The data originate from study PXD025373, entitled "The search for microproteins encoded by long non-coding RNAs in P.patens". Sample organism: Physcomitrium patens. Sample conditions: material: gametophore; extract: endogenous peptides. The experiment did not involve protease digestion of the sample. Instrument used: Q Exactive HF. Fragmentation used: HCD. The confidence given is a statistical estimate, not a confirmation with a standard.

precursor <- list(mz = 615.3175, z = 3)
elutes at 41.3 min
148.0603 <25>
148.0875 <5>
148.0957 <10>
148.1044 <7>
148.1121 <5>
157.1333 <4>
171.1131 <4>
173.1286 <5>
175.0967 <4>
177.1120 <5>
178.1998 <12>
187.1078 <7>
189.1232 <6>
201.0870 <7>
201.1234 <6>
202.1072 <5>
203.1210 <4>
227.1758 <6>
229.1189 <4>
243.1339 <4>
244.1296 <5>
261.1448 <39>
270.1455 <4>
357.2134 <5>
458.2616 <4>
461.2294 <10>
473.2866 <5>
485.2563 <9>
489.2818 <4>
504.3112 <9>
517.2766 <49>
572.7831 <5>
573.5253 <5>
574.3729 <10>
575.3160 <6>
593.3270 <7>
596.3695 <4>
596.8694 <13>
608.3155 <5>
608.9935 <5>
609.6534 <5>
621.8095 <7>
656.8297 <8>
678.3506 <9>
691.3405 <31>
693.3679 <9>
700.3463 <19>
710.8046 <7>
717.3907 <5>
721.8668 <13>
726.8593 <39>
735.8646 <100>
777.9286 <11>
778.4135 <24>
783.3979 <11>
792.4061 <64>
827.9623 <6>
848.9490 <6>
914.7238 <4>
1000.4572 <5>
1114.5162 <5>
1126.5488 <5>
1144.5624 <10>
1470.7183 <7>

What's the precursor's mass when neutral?
The expression (m/z − 1.00728) × 3 evaluates to 1842.931 Da.

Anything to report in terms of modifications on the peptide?
None to report.

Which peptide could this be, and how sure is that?
IDKTGSDVRGDPASALLE - 99%

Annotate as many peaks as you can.
148.0603 = y1, 261.1448 = y2, 229.1189 = b2, 357.2134 = b3, 458.2616 = b4, 1144.5624 = b11, 572.7831 = b11++, 656.8297 = b13++, 700.3463 = b14++, 1470.7183 = b15, 735.8646 = b15++, 792.4061 = b16++, 848.9490 = b17++, 243.1339 = y2-H2O, 1126.5488 = b11-H2O, 691.3405 = b14-H2O++, 726.8593 = b15-H2O++, 783.3979 = b16-H2O++, 201.1234 = a2, 227.1758 = internal LL, 244.1296 = internal DK

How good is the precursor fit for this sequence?
-0.9 ppm, based on a calculated m/z of 615.3181.

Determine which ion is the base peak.
The peak at m/z 735.8646 belongs to b15++, i.e. the first 15 residues (IDKTGSDVRGDPASA), charge 2+.